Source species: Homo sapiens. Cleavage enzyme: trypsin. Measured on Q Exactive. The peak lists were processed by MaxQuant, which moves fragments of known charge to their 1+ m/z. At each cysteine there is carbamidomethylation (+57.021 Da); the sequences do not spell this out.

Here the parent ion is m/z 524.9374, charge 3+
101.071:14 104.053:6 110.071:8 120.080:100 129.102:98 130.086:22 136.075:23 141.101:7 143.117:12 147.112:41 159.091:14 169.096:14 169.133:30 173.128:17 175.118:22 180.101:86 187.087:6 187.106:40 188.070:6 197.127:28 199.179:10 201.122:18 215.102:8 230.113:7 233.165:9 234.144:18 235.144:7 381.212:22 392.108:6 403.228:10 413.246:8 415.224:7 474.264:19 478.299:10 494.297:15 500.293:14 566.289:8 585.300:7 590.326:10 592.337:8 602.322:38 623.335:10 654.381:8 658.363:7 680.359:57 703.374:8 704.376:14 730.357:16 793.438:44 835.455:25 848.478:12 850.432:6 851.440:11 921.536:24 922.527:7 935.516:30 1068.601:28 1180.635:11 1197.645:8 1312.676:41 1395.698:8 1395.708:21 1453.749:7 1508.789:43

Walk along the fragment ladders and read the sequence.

With a charge of 3+, the precursor at m/z 524.9374 amounts to 1571.790 Da as a neutral molecule.

The y series is read from the C-terminus and starts from water plus a proton (19.018):
y1 147.112: +128.094 = K
y2 234.144: +87.032 = S
y3 381.212: +147.068 = F
y4 494.297: +113.085 = L/I
y5 623.335: +129.038 = E
y6 680.359: +57.024 = G
y7 793.438: +113.079 = L/I
y8 921.536: +128.098 = K
y9 1068.601: +147.065 = F
y10 1197.645: +129.044 = E
y11 1312.676: +115.031 = D
Subtracting the last y ion from MH+: 260.12 = tentatively L/I + M(+15.99), or P + Y, order unknown

From these steps alone: <260.12>DEFKLGELFSK. Leu and Ile weigh the same, so both are written L.

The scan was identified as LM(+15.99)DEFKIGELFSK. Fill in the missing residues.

- LM(+15.99): calculated 260.119, observed 260.12
Peptide mass: 1571.791 Da (calculated).

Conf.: very high, 99%
Annotated peaks: {"147.11": "y1 +K", "234.14": "y2 +S", "381.21": "y3 +F", "494.30": "y4 +L", "623.34": "y5 +E", "680.36": "y6 +G", "793.44": "y7 +I", "921.54": "y8 +K", "1068.60": "y9 +F", "1197.65": "y10 +E", "1312.68": "y11 +D", "730.36": "y12++ +M(+15.99)", "129.10": "y1-H2O", "130.09": "y1-NH3", "590.33": "y10-H2O++", "1395.71": "y12-CH4SO", "197.13": "b2-CH4SO", "392.11": "M(+15.99)DE internal", "104.05": "immonium M", "120.08": "immonium F"}